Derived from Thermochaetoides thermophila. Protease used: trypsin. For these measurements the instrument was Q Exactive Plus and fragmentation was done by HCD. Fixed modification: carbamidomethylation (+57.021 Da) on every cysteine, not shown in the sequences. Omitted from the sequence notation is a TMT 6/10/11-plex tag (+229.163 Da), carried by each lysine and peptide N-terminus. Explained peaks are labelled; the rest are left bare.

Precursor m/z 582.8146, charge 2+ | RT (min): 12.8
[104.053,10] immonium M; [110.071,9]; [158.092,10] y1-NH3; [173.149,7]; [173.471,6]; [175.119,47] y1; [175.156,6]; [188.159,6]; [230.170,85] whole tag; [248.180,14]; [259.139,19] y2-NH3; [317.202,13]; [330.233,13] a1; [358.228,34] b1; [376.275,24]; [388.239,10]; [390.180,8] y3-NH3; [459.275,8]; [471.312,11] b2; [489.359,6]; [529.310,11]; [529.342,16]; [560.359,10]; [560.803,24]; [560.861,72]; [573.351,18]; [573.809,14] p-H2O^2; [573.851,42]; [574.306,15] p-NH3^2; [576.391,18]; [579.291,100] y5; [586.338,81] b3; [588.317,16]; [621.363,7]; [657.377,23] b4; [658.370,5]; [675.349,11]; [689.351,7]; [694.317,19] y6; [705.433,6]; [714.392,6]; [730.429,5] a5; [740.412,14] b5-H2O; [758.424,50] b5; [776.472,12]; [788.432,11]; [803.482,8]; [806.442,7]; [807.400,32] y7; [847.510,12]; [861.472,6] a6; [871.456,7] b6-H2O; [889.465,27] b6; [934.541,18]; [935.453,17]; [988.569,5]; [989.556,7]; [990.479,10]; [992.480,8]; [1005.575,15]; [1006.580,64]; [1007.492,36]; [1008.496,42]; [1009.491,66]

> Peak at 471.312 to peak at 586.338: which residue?
The observed gap, 115.026, agrees with the residue mass of aspartate (D), 115.027.

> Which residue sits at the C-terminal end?
Arginine, written R.

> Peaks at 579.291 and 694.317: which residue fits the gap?
With a residue mass of 115.027, aspartate (D) matches the gap of 115.026.

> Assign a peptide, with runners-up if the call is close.
- QIDATMTR (very high)

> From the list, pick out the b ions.
b1, b2, b3, b4, b5 and b6.

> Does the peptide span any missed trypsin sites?
No missed sites.

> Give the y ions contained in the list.
y1, y5, y6 and y7.